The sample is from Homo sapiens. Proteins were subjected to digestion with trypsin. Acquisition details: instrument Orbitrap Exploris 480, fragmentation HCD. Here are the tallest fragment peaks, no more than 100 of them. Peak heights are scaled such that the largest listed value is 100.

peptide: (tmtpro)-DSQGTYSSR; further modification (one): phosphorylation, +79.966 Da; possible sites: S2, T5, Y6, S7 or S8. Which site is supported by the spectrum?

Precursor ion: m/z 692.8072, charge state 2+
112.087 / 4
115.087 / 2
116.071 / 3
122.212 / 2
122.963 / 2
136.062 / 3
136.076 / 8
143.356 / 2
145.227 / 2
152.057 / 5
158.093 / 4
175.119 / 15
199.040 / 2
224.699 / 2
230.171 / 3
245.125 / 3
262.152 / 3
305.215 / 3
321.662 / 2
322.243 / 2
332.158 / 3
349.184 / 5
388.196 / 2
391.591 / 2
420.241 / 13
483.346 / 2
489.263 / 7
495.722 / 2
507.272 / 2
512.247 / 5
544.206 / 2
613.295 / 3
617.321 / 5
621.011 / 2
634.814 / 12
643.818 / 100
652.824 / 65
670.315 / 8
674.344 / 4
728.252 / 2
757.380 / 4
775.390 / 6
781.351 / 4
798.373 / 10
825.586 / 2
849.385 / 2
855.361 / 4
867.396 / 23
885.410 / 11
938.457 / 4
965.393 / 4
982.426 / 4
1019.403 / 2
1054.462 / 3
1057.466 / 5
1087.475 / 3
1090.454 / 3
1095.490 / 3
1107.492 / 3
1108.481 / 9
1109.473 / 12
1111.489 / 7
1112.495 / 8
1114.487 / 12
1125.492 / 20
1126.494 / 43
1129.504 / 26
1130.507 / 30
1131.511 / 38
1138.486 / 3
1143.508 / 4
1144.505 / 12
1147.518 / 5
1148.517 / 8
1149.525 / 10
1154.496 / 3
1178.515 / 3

The site is S2, and the peptide is written (tmtpro)-DS(ph)QGTYSSR. Take y5 at 613.295, y6 at 670.315 and y7 at 798.373: this evidence fits S2 and not T5. The observation of y4 at 512.247, y6 at 670.315 and y7 at 798.373 is consistent with S2 and inconsistent with Y6. Localization to S2 is in line with y3 at 349.184, y6 at 670.315 and y7 at 798.373; localization to S7 is not.

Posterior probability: 99%
Identified fragments: 643.818: precursor-H3PO4 2+, 867.396: y8-H3PO4, 175.119: y1, 420.241: b1, 798.373: y7, 670.315: y6, 136.076: Y immonium, 489.263: b2-H3PO4, 775.390: b5-H3PO4, 617.321: b3-H3PO4, 349.184: y3, 512.247: y4, 855.361: b5-H2O, 674.344: b4-H3PO4, 158.093: y1-NH3, 938.457: b6-H3PO4, 781.351: y7-NH3, 112.087: R-NH3 immonium, 245.125: y2-NH3, 332.158: y3-NH3, 613.295: y5, 262.152: y2, 305.215: whole tag, 1019.403: b6-NH3